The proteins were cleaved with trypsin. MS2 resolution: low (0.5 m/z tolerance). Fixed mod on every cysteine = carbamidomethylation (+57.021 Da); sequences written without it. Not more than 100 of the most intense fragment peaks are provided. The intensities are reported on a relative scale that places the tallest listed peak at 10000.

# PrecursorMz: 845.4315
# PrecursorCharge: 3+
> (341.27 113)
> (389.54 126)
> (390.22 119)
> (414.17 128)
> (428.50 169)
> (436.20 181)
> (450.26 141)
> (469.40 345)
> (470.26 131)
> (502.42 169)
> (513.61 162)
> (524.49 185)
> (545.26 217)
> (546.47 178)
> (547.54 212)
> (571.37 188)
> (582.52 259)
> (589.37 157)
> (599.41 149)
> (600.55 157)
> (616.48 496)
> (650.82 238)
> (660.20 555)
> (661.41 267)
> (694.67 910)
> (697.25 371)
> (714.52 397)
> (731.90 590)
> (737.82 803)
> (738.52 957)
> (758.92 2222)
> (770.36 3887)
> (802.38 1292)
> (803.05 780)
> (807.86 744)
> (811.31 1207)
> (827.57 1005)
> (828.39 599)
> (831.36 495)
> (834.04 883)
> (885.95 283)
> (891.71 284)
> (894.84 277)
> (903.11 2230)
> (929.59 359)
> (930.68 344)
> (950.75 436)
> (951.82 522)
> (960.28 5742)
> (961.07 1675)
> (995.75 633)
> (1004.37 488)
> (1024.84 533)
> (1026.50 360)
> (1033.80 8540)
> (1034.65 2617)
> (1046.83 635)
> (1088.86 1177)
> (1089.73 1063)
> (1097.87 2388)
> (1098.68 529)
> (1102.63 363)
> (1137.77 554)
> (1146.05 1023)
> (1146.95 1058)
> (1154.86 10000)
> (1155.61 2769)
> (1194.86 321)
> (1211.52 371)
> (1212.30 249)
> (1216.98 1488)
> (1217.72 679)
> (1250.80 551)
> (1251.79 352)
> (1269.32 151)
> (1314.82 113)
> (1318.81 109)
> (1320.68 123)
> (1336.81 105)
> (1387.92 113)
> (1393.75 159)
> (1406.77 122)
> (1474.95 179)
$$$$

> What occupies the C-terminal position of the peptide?
K (lysine).

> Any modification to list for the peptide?
Nope.

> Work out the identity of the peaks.
469.40 b4; 470.26 b4 isotope; 616.48 b5; 737.82 y13(2+); 770.36 y20(3+); 802.38 y14(2+); 960.28 y17(2+); 1026.50 y9; 1033.80 y18(2+); 1088.86 y19-18(2+) or y19-17(2+); 1097.87 y19(2+); 1146.05 y20-17(2+) or y20-18(2+); 1154.86 y20(2+); 1155.61 y10; 1194.86 b21(2+)

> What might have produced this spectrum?
LLNQFDTVEGVYEHLDEISGKK
Confidence in the match: high, 99%
Alternative assignments: none

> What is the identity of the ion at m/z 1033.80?
m/z 1033.80: y18(2+), the last 18 residues (FDTVEGVYEHLDEISGKK), charge 2+.

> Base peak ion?
m/z 1154.86: y20(2+), the last 20 residues (NQFDTVEGVYEHLDEISGKK), charge 2+.